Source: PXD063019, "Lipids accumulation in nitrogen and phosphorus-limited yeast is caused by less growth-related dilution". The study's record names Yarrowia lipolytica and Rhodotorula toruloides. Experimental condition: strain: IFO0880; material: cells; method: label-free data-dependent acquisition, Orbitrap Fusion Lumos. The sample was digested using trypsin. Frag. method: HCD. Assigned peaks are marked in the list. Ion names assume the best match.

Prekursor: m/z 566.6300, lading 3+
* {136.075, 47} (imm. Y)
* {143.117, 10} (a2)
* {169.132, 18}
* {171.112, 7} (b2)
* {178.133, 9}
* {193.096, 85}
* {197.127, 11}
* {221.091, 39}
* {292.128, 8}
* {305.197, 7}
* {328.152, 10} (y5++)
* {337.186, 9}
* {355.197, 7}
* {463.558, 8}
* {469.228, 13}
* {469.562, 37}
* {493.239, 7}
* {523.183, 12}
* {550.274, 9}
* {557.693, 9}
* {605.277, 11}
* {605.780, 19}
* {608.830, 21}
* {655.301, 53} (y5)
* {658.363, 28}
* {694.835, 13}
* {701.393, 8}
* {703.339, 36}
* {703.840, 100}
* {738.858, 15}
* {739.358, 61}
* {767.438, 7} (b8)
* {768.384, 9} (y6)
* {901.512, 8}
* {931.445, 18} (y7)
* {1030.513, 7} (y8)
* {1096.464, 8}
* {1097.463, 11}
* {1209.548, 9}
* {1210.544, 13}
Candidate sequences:
* VAGQLAQVYLPDMHR, 0.90
Elemental formula: C75H120N22O21S; Calculated monoisotopic mass: 1696.8719 Da; Precursor error: -2.2 ppm; Measured neutral mass: 1696.868 Da